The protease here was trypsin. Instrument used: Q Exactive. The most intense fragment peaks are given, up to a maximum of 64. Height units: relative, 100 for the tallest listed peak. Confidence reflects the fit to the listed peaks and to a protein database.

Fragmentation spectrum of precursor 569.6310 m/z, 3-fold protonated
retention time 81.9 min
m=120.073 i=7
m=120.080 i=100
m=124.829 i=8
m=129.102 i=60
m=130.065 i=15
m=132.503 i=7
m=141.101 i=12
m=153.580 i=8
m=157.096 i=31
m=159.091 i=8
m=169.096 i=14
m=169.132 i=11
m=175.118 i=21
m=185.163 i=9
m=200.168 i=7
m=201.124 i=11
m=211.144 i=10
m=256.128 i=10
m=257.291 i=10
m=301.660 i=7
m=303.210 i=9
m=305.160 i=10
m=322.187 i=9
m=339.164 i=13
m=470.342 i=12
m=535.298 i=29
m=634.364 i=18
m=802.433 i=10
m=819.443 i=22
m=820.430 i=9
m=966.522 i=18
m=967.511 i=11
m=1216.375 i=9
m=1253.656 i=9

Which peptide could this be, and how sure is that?
GVEPASTVFGQVNVFR (0.99)

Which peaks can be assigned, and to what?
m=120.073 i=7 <?>
m=120.080 i=100 <immonium F>
m=124.829 i=8 <?>
m=129.102 i=60 <a2+>
m=130.065 i=15 <?>
m=132.503 i=7 <?>
m=141.101 i=12 <int. PA-CO>
m=153.580 i=8 <?>
m=157.096 i=31 <b2+>
m=159.091 i=8 <?>
m=169.096 i=14 <int. PA>
m=169.132 i=11 <?>
m=175.118 i=21 <y1+>
m=185.163 i=9 <?>
m=200.168 i=7 <?>
m=201.124 i=11 <int. TV>
m=211.144 i=10 <?>
m=256.128 i=10 <int. PAS>
m=257.291 i=10 <?>
m=301.660 i=7 <?>
m=303.210 i=9 <?>
m=305.160 i=10 <y2-NH3+>
m=322.187 i=9 <y2+>
m=339.164 i=13 <?>
m=470.342 i=12 <?>
m=535.298 i=29 <y4+>
m=634.364 i=18 <y5+>
m=802.433 i=10 <?>
m=819.443 i=22 <y7+>
m=820.430 i=9 <?>
m=966.522 i=18 <y8+>
m=967.511 i=11 <?>
m=1216.375 i=9 <?>
m=1253.656 i=9 <y11+>